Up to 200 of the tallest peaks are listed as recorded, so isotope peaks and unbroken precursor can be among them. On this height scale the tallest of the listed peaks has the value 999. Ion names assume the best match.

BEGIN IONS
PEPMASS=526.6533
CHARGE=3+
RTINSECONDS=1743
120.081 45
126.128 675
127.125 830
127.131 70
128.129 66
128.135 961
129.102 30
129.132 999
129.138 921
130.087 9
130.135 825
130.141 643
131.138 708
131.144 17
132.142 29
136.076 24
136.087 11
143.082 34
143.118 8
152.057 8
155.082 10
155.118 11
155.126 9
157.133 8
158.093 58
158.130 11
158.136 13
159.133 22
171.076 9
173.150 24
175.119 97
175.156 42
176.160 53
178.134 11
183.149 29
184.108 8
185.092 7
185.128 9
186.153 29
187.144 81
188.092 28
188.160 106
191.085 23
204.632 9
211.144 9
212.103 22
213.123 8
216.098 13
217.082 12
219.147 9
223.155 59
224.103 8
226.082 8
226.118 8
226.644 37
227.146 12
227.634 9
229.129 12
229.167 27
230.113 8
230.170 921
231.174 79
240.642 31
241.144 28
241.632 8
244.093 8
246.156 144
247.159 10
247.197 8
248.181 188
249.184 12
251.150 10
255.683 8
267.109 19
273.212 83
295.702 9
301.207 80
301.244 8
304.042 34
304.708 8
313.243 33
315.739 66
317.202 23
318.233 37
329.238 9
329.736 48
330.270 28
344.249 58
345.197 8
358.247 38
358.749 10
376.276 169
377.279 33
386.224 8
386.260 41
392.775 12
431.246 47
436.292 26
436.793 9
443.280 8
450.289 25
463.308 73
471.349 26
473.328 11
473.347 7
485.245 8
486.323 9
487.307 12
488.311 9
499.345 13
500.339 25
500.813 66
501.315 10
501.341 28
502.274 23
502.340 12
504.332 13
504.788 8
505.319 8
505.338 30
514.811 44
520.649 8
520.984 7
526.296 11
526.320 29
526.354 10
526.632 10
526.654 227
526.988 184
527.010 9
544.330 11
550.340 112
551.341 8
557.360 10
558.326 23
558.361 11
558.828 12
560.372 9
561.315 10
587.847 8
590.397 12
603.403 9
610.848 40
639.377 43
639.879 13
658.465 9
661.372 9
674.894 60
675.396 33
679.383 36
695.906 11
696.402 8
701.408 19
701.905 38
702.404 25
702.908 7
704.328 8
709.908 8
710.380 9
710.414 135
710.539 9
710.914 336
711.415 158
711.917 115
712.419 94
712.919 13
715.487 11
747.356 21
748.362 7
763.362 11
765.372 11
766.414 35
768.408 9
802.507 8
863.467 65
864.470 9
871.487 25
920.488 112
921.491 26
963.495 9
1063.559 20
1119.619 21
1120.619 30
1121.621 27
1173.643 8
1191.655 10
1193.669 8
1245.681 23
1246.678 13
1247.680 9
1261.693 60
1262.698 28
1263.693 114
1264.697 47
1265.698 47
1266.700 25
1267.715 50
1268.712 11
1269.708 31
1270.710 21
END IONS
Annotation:
y1 +K[TMT6plex] 376.28
y2 +S 463.31
y3 +S 550.34
y4 +E 679.38
y5 +S 766.41
y6 +P 863.47
y7 +G 920.49
y8++ +K[TMT6plex] 639.38
b1 +[TMT6plex]-A 301.21
b2 +K[TMT6plex] 658.47
b2++ 329.74
b3 +G 715.49
b3++ 358.25
b5++ +PS 450.29
b6++ +E 514.81
b7++ +S 558.33
y2-H2O++ 223.16
y4-H2O 661.37
a1 273.21
prec-H2O+++ 520.65
prec+++ 526.65
intact tag 230.17
tag reporter 126.13
tag reporter 127.13
tag reporter 127.13
tag reporter 128.13
tag reporter 128.14
tag reporter 129.13
tag reporter 129.14
tag reporter 130.14
tag reporter 130.14
tag reporter 131.14
tag reporter 131.14
tag reporter isotope 132.14
intact tag isotope 231.17
b3++ isotope 358.75
y1 isotope 377.28
prec-H2O+++ isotope 520.98
prec+++ isotope 526.99
y3 isotope 551.34
b7++ isotope 558.83
y8++ isotope 639.88
y6 isotope 864.47
y7 isotope 921.49
Candidate peptides:
- [TMT6plex]-AK[TMT6plex]GPSESSK[TMT6plex]	0.99
Modified residues: a TMT 6/10/11-plex tag on the N-terminus, a TMT 6/10/11-plex tag on K2 and a TMT 6/10/11-plex tag on K9; Precursor error: -0.8 ppm; Cleavages seen: 8 of 8; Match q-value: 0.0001; Neutral mass: 1576.938 Da

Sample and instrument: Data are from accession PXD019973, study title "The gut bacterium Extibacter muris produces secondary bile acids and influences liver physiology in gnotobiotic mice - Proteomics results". The origin of the sample is Mus musculus. Liver lysed in urea/CHAPS buffer, desalted, TMT-10-plex labelled; nano-UPLC (C18, 150 min gradient) on Q Exactive HF; search against mouse UniProt in ProteomeDiscoverer 2.2. Experimental condition: material: liver. Enzyme: trypsin. Acquired on Q Exactive HF.